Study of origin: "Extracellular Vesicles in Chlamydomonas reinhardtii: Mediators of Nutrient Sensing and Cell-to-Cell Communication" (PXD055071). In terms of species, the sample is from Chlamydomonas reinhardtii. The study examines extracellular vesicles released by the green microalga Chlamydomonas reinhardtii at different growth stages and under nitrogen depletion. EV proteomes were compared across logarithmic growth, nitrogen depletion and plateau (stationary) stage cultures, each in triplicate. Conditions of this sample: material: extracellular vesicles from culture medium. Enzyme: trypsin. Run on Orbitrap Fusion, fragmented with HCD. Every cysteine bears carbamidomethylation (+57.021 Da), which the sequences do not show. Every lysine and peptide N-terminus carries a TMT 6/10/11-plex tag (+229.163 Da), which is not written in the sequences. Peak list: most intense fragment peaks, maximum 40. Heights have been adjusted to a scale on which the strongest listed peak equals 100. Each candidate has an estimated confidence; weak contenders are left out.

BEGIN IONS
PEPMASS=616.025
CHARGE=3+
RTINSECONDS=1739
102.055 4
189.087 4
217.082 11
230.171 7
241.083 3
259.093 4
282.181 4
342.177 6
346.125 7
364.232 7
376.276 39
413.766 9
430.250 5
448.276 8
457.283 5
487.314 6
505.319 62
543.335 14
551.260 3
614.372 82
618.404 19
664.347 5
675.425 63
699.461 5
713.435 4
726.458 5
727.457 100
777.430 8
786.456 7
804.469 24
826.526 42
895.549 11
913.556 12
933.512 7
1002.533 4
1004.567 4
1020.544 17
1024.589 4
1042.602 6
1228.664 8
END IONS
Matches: {"EALAIVSEEGLEK": "99%"}
Calculated monoisotopic mass: 1845.0501 Da | Cleavages seen: 11 of 12 | Protein match: alanine--glyoxylate transaminase (CHLRE_06g294650v5, A8JFJ2) | Position in protein: 306-318 | Precursor neutral mass: 1845.053 Da
Explained peaks:
376.276	y1
505.319	y2
618.404	y3
675.425	y4
804.469	y5
933.512	y6
1020.544	y7
430.250	b2
543.335	b3
614.372	b4
727.457	b5
826.526	b6
913.556	b7
1042.602	b8
1228.664	b10
487.314	y2-H2O
786.456	y5-H2O
1002.533	y7-H2O
895.549	b7-H2O
1024.589	b8-H2O
699.461	a5
189.087	int. SE-CO
217.082	int. SE
241.083	int. EE-H2O
259.093	int. EE
346.125	int. SEE
102.055	imm E
230.171	whole tag